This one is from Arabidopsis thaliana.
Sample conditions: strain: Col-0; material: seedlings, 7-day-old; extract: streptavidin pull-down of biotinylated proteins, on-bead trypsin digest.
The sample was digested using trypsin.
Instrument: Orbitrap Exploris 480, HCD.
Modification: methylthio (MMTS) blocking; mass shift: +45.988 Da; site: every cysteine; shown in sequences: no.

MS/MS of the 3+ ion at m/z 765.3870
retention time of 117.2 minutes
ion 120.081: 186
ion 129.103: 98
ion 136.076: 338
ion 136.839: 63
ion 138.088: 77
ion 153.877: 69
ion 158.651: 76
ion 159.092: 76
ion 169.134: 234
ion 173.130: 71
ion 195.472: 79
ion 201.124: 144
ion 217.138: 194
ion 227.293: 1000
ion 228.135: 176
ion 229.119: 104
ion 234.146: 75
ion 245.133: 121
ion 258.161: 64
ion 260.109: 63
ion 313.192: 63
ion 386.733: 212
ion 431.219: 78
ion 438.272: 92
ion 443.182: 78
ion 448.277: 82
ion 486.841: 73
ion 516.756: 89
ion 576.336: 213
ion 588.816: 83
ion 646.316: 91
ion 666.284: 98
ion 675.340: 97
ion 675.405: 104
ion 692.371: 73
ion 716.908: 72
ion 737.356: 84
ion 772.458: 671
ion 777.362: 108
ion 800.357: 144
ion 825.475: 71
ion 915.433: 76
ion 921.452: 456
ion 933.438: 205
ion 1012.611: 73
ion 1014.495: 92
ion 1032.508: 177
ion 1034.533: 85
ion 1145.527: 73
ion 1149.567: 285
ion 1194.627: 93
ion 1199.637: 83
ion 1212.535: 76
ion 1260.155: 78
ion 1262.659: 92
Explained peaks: 129.10 is y1-H2O+, 173.13 is int. LS-CO, 201.12 is int. LS, 217.14 is a2+, 228.14 is int. VGA, 229.12 is int. ID, 234.15 is y2+, 245.13 is b2+, 386.73 is y8++, 438.27 is int. PVGAL, 448.28 is y4+, 576.34 is y6+, 675.34 is b6+, 675.41 is y7+, 772.46 is y8+, 915.43 is b9-H2O+, 921.45 is y9+, 933.44 is b9+, 1014.50 is b10-H2O+, 1032.51 is b10+, 1034.53 is y10+, 1149.57 is y11+, 1262.66 is y12+
Suggested sequence: LMTSELSGNVIDICPVGALTSK, probability 99%
Molecular formula: C97H168N24O33S3 | Theoretical neutral mass: 2293.1368 Da | Matched intensity: 49% | Observed mass: 2293.139 Da